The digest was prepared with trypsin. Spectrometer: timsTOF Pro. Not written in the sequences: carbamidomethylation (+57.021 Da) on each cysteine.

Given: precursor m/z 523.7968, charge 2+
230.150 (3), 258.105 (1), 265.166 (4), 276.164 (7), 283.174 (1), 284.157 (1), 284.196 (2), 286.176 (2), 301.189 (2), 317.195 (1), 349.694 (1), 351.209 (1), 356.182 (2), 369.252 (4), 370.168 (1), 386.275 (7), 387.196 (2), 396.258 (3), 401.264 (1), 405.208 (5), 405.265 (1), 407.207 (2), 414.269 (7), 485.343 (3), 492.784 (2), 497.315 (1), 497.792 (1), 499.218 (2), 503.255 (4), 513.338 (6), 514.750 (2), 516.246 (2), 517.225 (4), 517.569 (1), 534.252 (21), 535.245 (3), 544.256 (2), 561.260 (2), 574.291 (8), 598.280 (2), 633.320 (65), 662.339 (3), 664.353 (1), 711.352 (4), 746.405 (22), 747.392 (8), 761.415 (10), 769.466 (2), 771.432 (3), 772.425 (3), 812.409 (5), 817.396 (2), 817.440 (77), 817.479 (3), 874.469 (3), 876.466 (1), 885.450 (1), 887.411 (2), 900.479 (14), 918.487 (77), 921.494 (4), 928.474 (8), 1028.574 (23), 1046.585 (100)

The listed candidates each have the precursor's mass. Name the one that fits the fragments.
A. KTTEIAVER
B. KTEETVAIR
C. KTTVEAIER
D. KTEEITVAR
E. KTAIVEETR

E, that is, KTAIVEETR.

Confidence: 0.99
Peak assignments: b2 230.150, y2 276.164, b3-H2O 283.174, b3-NH3 284.157, int. AIV 284.196, int. TAI 286.176, b3 301.189, a4 386.275, y3-H2O 387.196, b4-H2O 396.258, y3 405.208, b4 414.269, a5 485.343, b5 513.338, y4-H2O 516.246, y4-NH3 517.225, y4 534.252, y5 633.320, y6 746.405, b7 771.432, y7 817.440, y8-H2O 900.479, y8 918.487, prec 1046.585
Probable co-eluting peptide: SFTHAADAAR (2+, m/z 523.76): y3 317.195, y5 503.255, y6 574.291, y7 711.352